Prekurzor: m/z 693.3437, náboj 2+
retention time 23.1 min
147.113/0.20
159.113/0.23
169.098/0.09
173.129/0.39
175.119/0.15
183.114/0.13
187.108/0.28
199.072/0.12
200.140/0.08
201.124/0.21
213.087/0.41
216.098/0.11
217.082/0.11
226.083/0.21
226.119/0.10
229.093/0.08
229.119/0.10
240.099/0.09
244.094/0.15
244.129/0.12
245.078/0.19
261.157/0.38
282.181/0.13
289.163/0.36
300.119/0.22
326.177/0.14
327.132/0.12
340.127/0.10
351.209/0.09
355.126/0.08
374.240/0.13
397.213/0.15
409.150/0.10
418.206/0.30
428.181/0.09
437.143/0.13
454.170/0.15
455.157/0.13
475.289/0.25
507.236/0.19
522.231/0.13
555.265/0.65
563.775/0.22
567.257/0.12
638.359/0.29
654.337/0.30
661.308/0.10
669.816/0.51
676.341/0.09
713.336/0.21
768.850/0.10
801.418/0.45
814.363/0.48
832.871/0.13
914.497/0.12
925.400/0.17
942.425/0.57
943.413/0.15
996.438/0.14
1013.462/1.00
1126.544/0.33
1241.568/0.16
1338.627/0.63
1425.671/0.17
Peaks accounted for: 147.113: y1, 261.157: y2, 374.240: y3, 475.289: y4, 638.359: y5, 801.418: y6, 914.497: y7, 244.094: b2, 244.129: y2-NH3, 226.083: b2-H2O, 340.127: b3-H2O, 454.170: b4-H2O, 455.157: b4-NH3, 567.257: b5-H2O, 216.098: a2, 428.181: YYT internal
ID: ENNNIYYTINK [99%]
Precursor error: +7.6 ppm; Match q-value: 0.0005; Measured neutral mass: 1384.673 Da; Residues the ladder does not order: E1-N2

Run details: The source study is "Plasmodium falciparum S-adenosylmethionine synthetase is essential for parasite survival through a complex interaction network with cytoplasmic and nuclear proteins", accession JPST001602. Experimental condition: organism: Plasmodium falciparum; strain: NF54; extract: streptavidin pull-down of biotinylated proteins; method: nanoLC-MS/MS Orbitrap Exploris 480 DDA positive mode. Protein digestion was performed with trypsin. Fragment ions were generated by HCD.